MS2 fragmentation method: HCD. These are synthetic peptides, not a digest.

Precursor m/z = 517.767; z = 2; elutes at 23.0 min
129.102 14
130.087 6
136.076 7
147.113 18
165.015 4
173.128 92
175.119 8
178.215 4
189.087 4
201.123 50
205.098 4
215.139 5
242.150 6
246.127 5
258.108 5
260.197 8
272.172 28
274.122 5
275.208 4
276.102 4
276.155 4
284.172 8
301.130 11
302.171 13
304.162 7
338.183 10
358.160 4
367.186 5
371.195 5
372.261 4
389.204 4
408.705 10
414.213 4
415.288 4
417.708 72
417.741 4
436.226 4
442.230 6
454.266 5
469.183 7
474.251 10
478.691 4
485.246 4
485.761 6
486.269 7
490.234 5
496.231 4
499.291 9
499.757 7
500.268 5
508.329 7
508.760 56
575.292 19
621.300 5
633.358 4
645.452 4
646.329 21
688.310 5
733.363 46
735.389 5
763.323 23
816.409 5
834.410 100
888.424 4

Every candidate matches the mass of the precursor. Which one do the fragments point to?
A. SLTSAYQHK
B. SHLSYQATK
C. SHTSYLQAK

A - SLTSAYQHK. Matching the b and y ions to the spectrum gives 13 for A, 4 for B and 3 for C.

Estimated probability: 0.99
Interpreted peaks: y1-H2O at 129.10; y1-NH3 at 130.09; Y immonium at 136.08; y1 at 147.11; a2 at 173.13; internal TS at 189.09; b2 at 201.12; internal LT at 215.14; y2 at 284.17; b3 at 302.17; y6++ at 367.19; b4-H2O at 371.20; b4 at 389.20; y7-H2O++ at 408.71; y7++ at 417.71; b5-H2O at 442.23; y8++ at 474.25; precursor-H2O++ at 508.76; y4 at 575.29; y5 at 646.33; y6 at 733.36; y7 at 834.41; b8 at 888.42